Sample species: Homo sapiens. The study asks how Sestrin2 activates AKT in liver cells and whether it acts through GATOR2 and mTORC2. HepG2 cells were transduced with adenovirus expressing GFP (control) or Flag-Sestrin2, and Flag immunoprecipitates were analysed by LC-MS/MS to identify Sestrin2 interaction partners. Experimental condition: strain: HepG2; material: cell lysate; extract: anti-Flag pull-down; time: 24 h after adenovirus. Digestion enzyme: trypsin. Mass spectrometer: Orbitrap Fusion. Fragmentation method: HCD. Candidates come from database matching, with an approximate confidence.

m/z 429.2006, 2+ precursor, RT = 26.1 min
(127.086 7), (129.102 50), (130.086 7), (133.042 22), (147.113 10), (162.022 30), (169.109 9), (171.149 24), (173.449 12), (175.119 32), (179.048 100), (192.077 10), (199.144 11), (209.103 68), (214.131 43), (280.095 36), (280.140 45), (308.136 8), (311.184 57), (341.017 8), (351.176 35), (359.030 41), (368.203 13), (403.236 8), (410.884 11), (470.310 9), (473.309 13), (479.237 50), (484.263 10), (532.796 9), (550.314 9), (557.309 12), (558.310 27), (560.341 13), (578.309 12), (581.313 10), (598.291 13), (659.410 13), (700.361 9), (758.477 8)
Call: AHAAQVTC[Carbamidomethyl]
Confidence: 99%
Modified residues: carbamidomethylation on C8
Calculated mass: 856.3861 Da
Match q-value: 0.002
Organism: Homo sapiens
Measured neutral mass: 856.387 Da
Specificity: one end was not made by the enzyme
Residues whose order the peaks leave open: A1-H2
Assigned peaks: {"179.048": "y1", "280.095": "y2", "209.103": "b2", "280.140": "b3", "351.176": "b4", "479.237": "b5", "578.309": "b6", "133.042": "imm(C(cam))"}